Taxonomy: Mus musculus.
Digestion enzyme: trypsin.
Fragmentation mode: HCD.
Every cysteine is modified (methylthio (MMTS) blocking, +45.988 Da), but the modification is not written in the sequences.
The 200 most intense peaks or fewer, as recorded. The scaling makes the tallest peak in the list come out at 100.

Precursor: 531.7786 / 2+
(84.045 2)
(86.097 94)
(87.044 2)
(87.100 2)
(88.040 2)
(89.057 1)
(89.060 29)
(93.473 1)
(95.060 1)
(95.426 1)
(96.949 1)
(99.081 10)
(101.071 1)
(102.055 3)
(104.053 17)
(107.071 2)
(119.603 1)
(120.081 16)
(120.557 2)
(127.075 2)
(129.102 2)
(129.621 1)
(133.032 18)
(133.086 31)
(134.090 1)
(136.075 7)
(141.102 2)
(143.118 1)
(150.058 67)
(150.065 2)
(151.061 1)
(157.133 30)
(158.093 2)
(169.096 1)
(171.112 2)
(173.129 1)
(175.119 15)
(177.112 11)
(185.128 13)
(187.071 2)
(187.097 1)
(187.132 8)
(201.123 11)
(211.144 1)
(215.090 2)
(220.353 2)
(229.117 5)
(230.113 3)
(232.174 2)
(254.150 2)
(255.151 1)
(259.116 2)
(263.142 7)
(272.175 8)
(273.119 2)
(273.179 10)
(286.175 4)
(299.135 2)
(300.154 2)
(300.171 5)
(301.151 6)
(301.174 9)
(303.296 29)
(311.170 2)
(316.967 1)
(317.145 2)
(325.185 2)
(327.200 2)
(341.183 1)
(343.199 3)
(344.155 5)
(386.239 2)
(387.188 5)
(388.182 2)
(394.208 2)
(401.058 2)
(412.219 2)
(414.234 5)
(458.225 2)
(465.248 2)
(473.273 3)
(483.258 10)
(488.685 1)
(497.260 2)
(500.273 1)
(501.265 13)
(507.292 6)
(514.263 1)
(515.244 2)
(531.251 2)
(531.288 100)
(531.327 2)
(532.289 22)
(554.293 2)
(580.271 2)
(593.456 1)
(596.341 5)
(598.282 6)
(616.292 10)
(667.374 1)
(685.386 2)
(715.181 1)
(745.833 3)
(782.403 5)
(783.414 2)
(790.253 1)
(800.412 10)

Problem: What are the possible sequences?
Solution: AITGASLADIM (confidence 0.99)

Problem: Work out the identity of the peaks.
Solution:
- immonium L/I, 86.097
- immonium L/I M+1, 87.100
- immonium D, 88.040
- immonium M, 104.053
- y1, 150.058
- y1 M+1, 151.061
- a2, 157.133
- int(SL-CO), 173.129
- b2, 185.128
- int(AD), 187.071
- int(SL), 201.123
- int(DI), 229.117
- int(TGA), 230.113
- y2, 263.142
- b3, 286.175
- int(LAD), 300.154
- int(TGAS), 317.145
- b4-H2O, 325.185
- b4, 343.199
- a5, 386.239
- int(SLAD), 387.188
- b5, 414.234
- a6, 473.273
- b6-H2O, 483.258
- b6, 501.265
- b7-H2O, 596.341
- b8-H2O, 667.374
- b8, 685.386
- b9-H2O, 782.403
- b9, 800.412